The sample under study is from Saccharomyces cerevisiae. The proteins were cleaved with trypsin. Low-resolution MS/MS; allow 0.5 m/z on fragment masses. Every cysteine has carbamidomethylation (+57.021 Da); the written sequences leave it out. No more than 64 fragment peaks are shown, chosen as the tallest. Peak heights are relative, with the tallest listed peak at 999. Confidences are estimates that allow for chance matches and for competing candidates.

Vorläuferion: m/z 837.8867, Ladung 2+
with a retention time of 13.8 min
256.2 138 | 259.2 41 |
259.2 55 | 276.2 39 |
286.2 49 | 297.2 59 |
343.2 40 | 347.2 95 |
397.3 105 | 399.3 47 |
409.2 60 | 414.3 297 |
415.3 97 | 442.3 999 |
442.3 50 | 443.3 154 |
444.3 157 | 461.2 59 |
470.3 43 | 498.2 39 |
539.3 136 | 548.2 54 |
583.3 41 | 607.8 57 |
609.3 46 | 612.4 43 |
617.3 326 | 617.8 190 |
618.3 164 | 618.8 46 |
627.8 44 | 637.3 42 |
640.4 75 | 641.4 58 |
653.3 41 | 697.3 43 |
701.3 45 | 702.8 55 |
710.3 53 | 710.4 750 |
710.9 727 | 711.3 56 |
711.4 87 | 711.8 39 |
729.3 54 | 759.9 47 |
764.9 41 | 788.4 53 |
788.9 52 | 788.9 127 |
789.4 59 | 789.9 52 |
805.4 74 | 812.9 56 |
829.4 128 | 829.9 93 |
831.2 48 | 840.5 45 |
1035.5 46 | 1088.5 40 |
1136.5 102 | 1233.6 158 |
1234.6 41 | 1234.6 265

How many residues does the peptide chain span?
15 residues long.

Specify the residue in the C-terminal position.
The residue is lysine (K).

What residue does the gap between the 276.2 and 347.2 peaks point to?
The gap comes to 71.0. The residue that fits is alanine (A), residue mass 71.0.

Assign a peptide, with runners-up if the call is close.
{"VGVWPTDDSHYAAEK": 0.99}

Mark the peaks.
442.3 [b4]; 710.4 [y12^2]; 617.3 [y11^2]; 414.3 [a4]; 1233.6 [y11]; 256.2 [b3]; 539.3 [b5]; 1136.5 [y10]; 347.2 [y3]; 640.4 [b6]; 805.4 [y7]; 259.2 [y2-17]; 759.9 [y13^2]; 1035.5 [y9]; 612.4 [a6]; 1234.6 [y11 iso1]; 276.2 [y2]

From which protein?
Glucan 1,3-beta-glucosidase (BGL2, P15703), residues 87 to 101.

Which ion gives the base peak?
Peak m/z 442.3 -> b4: the first 4 residues (VGVW), charge 1+.